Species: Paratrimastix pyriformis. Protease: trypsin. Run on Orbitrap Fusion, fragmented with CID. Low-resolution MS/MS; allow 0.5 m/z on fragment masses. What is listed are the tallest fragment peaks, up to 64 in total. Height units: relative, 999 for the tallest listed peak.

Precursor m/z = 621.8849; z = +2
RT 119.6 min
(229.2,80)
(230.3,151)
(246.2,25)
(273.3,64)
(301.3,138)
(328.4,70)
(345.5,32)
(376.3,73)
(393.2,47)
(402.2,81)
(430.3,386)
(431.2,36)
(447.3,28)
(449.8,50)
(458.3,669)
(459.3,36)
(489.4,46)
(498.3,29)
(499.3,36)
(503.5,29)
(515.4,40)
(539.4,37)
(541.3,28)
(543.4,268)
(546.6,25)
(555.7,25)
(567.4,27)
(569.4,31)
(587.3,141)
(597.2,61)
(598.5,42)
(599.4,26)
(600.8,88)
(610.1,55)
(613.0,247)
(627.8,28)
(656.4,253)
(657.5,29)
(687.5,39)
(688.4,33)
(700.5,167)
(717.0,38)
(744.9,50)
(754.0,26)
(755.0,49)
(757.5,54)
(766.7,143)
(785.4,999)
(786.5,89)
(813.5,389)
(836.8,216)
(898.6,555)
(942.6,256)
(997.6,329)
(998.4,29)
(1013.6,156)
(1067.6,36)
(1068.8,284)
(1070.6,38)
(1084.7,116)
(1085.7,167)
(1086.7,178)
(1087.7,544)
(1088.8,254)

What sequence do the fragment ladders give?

Precursor (2+) at m/z 621.8849: neutral mass 1241.755 Da.

y series, C-terminal residue first, counted from water plus a proton (19.018):
y2 246.2: +227.2 = perhaps A + R, or L/I + N, or Q + V (order unknown)
y4 458.3: +212.1 = perhaps D + P, or L/I + V (order unknown)
y5 587.3: +129.0 = E
y6 700.5: +113.2 = L/I
y7 813.5: +113.0 = L/I
y8 942.6: +129.1 = E
Delta mass, final y ion to intact peptide (MH+): 300.2 = A with the terminal +229.16

Start at 1.007 (a proton) and follow the b series from the N-terminus:
b1 301.3: +300.3 = A with the terminal +229.16
b2 430.3: +129.0 = E
b3 543.4: +113.1 = L/I
b4 656.4: +113.0 = L/I
b5 785.4: +129.0 = E
b6 898.6: +113.2 = L/I
b7 997.6: +99.0 = V
Remaining mass between the last b ion and MH+ - H2O: 227.2 = perhaps A + R, or L/I + N, or Q + V (order unknown)

The steps fix (+229.16)-AELLELV[227.2 Da], where a mass stands for residues that they leave open. Any L could be I.

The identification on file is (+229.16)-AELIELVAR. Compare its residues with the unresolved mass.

227.2 Da is AR, whose residues add up to 227.138.
Whole peptide: calculated 1241.755 Da, measured 1241.755.

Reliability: 99%
Interpreted peaks: 246.2 y2, 458.3 y4, 587.3 y5, 700.5 y6, 813.5 y7, 942.6 y8, 301.3 b1, 430.3 b2, 543.4 b3, 656.4 b4, 785.4 b5, 898.6 b6, 997.6 b7, 229.2 y2-NH3, 569.4 y5-H2O, 273.3 a1, 402.2 a2, 515.4 a3, 757.5 a5, 613.0 prec-H2O^2+, 431.2 b2 isotope, 459.3 y4 isotope, 657.5 b4 isotope, 786.5 b5 isotope, 998.4 b7 isotope